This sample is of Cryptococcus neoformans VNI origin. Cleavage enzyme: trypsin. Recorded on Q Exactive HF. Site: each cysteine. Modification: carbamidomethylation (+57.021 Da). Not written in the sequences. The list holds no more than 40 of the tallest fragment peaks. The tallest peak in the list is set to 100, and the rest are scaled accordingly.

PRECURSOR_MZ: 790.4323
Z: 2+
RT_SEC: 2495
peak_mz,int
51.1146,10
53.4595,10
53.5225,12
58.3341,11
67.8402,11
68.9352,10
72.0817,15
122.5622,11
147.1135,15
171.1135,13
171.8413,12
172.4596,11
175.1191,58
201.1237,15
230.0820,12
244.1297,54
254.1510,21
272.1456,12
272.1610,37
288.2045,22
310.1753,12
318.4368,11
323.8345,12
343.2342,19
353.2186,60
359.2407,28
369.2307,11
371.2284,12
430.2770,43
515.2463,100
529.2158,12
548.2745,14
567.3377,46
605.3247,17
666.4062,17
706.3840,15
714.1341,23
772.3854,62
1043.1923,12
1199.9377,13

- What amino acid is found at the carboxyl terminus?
  Arginine [R].

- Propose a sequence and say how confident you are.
  VATVSQAQEVHAAIR, 99%

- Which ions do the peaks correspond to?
  b4-H2O 353.2186
y1 175.1191
y5 567.3377
y4 430.2770
b3 272.1610
y3 359.2407
y2 288.2045
b3-H2O 254.1510
a4 343.2342
y11^2+ 605.3247
y6 666.4062
imm V 72.0817
TV internal 201.1237
b2 171.1135
b4 371.2284

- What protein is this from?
  Triosephosphate isomerase (CNAG_02035, J9VT31), residues 176 to 190.

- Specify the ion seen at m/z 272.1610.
  The peak at m/z 272.1610 is assigned to b3, which represents the first 3 residues (VAT), charge 1+.